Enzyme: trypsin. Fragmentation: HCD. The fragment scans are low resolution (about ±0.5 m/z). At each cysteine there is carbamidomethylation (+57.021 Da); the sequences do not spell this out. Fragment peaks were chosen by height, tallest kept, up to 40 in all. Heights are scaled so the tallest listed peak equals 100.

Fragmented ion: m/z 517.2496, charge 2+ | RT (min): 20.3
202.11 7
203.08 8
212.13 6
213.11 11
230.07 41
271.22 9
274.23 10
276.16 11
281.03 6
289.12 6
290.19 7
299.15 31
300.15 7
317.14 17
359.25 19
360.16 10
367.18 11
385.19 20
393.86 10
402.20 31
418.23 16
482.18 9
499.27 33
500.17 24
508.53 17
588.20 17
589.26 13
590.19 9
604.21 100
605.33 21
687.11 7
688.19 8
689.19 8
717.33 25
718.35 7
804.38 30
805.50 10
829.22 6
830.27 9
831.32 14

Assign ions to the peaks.
y2 at 290.19 | y3 at 418.23 | y5 at 604.21 | y6 at 717.33 | y6++ at 359.25 | y7 at 804.38 | b2 at 230.07 | b3 at 317.14 | y7-H2O++ at 393.86 | b2-H2O at 212.13 | b2-NH3 at 213.11 | b3-H2O at 299.15 | a2 at 202.11 | a3 at 289.12 | a8 at 831.32 | b5-H2O or y4-H2O at 499.27 | y5 13C at 605.33 | y6 13C at 718.35 | y7 13C at 805.50

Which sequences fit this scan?
DNSISVQDR, 99%

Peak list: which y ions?
y2, y3, y5, y6 and y7.

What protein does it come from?
DNA topoisomerase 4 subunit B (parE, Q59192), residues 69 to 77.